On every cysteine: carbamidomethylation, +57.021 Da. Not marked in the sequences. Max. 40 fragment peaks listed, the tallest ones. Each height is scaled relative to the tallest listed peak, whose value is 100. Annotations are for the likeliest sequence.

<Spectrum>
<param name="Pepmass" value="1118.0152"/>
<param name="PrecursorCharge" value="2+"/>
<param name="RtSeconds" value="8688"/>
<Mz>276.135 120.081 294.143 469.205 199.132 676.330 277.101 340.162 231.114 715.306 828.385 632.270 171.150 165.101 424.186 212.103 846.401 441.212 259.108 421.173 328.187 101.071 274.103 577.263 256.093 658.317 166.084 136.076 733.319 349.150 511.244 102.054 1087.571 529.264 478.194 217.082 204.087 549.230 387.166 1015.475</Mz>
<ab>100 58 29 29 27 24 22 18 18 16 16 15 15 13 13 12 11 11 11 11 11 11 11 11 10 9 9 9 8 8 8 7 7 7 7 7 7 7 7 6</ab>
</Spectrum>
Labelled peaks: 101.071 (immonium Q); 102.054 (immonium E); 120.081 (immonium F); 136.076 (immonium Y); 166.084 (y1); 171.150 (a2); 256.093 (GSE-H2O internal); 274.103 (GSE internal); 276.135 (y2-H2O); 294.143 (y2); 328.187 (b3); 340.162 (PNQ internal); 349.150 (SNF internal); 421.173 (QEY internal); 424.186 (y3-NH3); 441.212 (y3); 469.205 (PNQE internal); 478.194 (ESNF internal); 511.244 (b5-H2O); 529.264 (b5); 632.270 (PNQEY internal); 658.317 (b6-H2O); 676.330 (b6); 1015.475 (b9)
Top candidate: VVESNFPNQEYTLGSEFQF
Estimated confidence: 0.90
PTMs: none | Monoisotopic mass: 2234.0168 Da | Precursor neutral mass: 2234.016 Da | Specificity: one end was not made by the enzyme

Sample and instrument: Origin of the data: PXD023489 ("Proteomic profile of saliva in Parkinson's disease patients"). The analysed material came from Homo sapiens. Experimental condition: material: saliva. The protease here was trypsin. MS instrument: Q Exactive.